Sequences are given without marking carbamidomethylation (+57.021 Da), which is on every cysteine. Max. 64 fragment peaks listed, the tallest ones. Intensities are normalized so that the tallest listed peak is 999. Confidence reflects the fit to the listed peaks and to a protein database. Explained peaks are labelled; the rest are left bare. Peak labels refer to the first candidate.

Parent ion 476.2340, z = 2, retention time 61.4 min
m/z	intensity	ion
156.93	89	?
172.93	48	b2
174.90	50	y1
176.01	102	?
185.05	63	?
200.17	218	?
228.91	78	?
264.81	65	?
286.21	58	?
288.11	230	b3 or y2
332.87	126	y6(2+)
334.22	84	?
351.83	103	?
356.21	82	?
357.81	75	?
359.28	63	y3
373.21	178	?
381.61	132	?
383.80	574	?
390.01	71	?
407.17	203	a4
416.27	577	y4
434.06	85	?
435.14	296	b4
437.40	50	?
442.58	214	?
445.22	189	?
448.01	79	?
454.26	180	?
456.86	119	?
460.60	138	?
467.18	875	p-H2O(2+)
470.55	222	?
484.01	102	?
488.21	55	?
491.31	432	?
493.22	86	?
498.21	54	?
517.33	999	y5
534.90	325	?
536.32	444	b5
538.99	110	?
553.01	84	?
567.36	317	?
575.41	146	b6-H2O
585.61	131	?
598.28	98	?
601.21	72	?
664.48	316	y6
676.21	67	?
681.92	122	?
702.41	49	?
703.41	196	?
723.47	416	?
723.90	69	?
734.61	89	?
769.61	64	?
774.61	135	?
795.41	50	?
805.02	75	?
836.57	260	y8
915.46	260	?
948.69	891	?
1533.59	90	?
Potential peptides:
1. DGDFTGAIR: 99%
Theoretical neutral mass: 950.4458 Da; Precursor error: +8.1 ppm; Intensity explained: 38%; Cleavages seen: 7 of 8; Protein match: Glutamate synthase (NADPH), homotetrameric (dnm_073720, A0A975BU42); Location: 74-82; Order taken from the database: A7-I8

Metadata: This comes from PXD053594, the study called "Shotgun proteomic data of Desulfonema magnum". Sample organism: Desulfonema magnum str. Montpellier. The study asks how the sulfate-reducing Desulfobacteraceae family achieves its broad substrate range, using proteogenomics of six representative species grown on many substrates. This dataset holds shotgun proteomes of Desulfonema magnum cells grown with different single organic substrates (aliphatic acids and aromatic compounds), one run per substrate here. The sample: material: cells; medium: butyrate; extract: whole-cell lysate, in-solution tryptic digest (shotgun). The protease here was trypsin. Instrument of acquisition: Bruker Daltonics amaZon series. Fragment m/z values are accurate only to about 0.5.